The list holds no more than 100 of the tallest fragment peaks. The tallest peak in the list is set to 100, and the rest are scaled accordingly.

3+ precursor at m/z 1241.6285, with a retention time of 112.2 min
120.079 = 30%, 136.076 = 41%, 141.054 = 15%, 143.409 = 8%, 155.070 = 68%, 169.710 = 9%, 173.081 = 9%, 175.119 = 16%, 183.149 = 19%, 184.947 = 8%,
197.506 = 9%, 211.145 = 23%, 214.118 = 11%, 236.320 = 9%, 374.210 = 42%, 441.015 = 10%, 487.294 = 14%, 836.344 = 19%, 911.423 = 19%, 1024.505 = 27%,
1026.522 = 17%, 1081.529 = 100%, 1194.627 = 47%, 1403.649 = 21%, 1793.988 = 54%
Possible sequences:
1) DTDFTPSHIIEFYLSYPIYIIIGINAYMWAR, 60%
2) something else, 40%
Precursor neutral mass: 3721.864 Da
Peak assignments:
* 1081.529 = y9
* 1793.988 = y15
* 1194.627 = y10
* 374.210 = YPI internal
* 136.076 = Y immonium
* 120.079 = F immonium
* 1024.505 = y8
* 211.145 = PI internal
* 1403.649 = b12
* 911.423 = y7
* 183.149 = PI-CO internal
* 175.119 = y1
* 487.294 = PIYI internal

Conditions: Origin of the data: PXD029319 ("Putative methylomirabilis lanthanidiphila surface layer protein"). organism=Candidatus Methylomirabilis lanthanidiphila. Sample details: material: enriched S-layer patches from bioreactor enrichment culture; medium: nitrite mineral medium with methane; extract: S-layer enrichment (SDS boiling, ultracentrifugation). The proteins underwent trypsin digestion. Measurements were performed with Q Exactive as the instrument.